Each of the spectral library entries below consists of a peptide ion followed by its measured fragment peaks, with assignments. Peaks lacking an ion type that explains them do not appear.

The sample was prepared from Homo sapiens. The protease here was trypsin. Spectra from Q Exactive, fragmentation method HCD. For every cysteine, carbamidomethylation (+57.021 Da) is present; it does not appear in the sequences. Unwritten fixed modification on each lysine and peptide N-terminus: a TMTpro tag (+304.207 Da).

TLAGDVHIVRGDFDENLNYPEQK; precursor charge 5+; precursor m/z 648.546
101.07 5 immonium Q
102.06 6 immonium E
110.07 18 immonium H
120.08 8 immonium F
136.08 100 immonium Y
199.11 17 internal PE-CO
200.14 4 internal NL-CO
226.08 1 internal EN-H2O
227.10 30 internal PE
228.13 7 internal NL
233.13 2 internal YP-CO
237.13 2 internal VH
244.09 1 internal EN
250.12 4 internal NY-CO
251.15 2 internal HI
261.12 2 internal YP
278.11 1 internal NY
281.68 1 y_2-NH3++
290.19 2 y_2++
305.21 9 cleaved tag
342.18 1 internal NLN
350.22 1 internal VHI
355.16 10 internal PEQ
390.17 2 internal YPE
394.73 1 y_4-NH3++
403.24 12 y_4++
406.26 3 b_1
451.32 55 y_1
484.77 1 y_5++
499.78 2 b_7++
519.35 4 b_2
561.37 3 y_2-H2O
562.35 13 y_2-NH3
579.38 29 y_2
590.39 2 b_3
682.02 1 b_16+++
683.91 1 b_10++
690.41 6 y_3-H2O
708.42 13 y_3
762.43 16 b_5
787.46 1 y_4-H2O
788.45 2 y_4-NH3
805.47 20 y_4
861.50 5 b_6
1022.52 1 b_16++
Confidence: 99%